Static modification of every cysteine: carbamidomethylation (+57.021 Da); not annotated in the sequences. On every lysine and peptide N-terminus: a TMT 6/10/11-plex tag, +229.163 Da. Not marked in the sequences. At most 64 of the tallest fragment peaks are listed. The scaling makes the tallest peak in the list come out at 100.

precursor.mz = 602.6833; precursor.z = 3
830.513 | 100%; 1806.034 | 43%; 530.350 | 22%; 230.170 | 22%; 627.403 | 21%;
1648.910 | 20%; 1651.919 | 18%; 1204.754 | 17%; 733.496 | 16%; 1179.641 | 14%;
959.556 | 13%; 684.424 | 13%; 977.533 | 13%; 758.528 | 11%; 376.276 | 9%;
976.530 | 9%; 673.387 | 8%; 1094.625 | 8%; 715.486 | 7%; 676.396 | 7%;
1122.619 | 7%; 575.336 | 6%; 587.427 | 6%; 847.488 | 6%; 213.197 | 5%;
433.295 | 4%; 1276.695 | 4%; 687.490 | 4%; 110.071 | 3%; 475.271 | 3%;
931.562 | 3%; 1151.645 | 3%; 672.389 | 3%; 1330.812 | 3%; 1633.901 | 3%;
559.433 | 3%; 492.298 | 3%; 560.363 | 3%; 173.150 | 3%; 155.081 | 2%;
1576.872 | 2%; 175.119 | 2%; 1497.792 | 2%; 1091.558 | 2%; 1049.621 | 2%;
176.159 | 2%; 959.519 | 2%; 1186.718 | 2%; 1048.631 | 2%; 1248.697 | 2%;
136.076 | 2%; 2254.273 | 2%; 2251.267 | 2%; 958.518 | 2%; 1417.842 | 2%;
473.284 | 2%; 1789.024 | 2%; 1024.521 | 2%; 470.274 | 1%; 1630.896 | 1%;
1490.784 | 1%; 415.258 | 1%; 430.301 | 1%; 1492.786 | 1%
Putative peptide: KQN(+0.98)EYGPPGK (confidence 99%)
Modified residues: deamidation on N3; Chemical formula: C73[13C]12H135N16[15N]3O23; Precursor mass error: -0.6 ppm; Bonds covered: 9 of 9; Protein's organism: Homo sapiens; Order taken from the database: none
Fragment ions: 830.513 -> b(3), 1806.034 -> precursor, 530.350 -> y(3), 230.170 -> tag ion, 627.403 -> y(4), 1179.641 -> b(6), 959.556 -> b(4), 684.424 -> y(5), 376.276 -> y(1), 976.530 -> y(7), 1094.625 -> a(5), 715.486 -> b(2), 1122.619 -> b(5), 587.427 -> b(1), 847.488 -> y(6), 433.295 -> y(2), 1276.695 -> b(7), 687.490 -> a(2), 931.562 -> a(4), 1151.645 -> a(6), 559.433 -> a(1), 155.081 -> GP internal, 1091.558 -> y(8), 959.519 -> y(7)-H2O M+1, 1248.697 -> a(7), 136.076 -> Y immonium, 958.518 -> y(7)-H2O

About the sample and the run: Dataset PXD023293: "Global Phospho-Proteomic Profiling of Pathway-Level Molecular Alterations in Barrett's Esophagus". The sample comes from Homo sapiens. Digestion enzyme: trypsin. Acquisition instrument: Q Exactive HF-X. These are deconvoluted peaks, so an ion of higher charge, the precursor included, can appear at its 1+ m/z.